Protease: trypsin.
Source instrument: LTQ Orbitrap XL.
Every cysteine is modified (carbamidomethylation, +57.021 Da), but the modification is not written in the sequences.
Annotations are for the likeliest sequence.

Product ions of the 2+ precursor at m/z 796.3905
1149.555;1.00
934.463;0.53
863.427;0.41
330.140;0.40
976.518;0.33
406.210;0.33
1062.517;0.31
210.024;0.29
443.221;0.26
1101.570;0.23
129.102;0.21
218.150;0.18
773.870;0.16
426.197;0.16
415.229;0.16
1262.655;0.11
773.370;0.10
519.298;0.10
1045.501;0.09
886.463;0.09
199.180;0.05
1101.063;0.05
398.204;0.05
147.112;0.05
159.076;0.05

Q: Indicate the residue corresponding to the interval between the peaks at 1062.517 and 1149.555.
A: Peak-to-peak difference 87.038; matches serine (S), residue mass 87.032.

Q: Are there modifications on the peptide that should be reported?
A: No, there is none to report.

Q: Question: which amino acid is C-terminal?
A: Lysine, written K.

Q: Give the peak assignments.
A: y(1)-H2O+ 129.102, y(1)+ 147.112, b(2)+ 159.076, y(2)+ 218.150, b(4)+ 330.140, y(4)+ 406.210, a(5)+ 415.229, b(5)-NH3+ 426.197, b(5)+ 443.221, y(5)+ 519.298, y(8)+ 863.427, y(9)+ 934.463, y(10)-NH3+ 1045.501, y(10)+ 1062.517, y(11)+ 1149.555

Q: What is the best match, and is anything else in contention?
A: TGGNLSQASQELGMAK
ID confidence: confident

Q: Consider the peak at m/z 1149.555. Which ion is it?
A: The ion y(11)+ accounts for m/z 1149.555: the last 11 residues (SQASQELGMAK), charge 1+.